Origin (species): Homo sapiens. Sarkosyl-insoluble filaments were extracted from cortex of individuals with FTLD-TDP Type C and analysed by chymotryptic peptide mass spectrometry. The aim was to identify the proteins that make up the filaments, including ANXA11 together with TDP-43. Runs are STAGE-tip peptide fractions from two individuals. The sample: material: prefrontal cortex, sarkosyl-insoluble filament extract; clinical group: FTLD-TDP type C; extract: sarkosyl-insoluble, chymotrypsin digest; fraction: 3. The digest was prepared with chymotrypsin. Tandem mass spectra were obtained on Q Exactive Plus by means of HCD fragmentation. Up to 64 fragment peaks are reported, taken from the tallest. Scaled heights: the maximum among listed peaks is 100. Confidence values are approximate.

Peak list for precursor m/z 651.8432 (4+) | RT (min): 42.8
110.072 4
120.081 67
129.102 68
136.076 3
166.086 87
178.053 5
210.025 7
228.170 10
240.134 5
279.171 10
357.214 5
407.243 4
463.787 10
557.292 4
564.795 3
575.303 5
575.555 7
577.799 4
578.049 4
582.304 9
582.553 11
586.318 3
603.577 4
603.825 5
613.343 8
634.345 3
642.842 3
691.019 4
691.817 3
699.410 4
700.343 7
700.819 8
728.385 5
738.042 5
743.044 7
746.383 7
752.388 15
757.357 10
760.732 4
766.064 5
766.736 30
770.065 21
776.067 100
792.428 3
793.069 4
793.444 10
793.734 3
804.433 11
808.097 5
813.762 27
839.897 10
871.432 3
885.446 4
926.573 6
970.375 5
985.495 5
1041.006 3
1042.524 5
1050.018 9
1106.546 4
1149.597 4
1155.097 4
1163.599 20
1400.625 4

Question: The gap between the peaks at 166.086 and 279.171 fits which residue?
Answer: Observed 113.085, residue mass 113.084, matched to leucine or isoleucine (L/I).

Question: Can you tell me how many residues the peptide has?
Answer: Length: 23 residues.

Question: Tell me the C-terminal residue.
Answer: Phenylalanine (F)

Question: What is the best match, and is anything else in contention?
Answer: VKEAEKKLPSDTEKEDRSPSAIF
Chance of being right: 98%

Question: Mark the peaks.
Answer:
y1	166.086
y2	279.171
y10	1149.597
y10(2+)	575.303
y15(2+)	839.897
y21(3+)	793.069
b2	228.170
b3	357.214
b5	557.292
b7(2+)	407.243
b8	926.573
b8(2+)	463.787
b11(2+)	613.343
b13(2+)	728.385
b14(2+)	792.428
b18(3+)	691.019
b20(3+)	752.388
b21(2+)	1163.599
b21(3+)	776.067
b22(3+)	813.762
b21-NH3(2+)	1155.097
imm F	120.081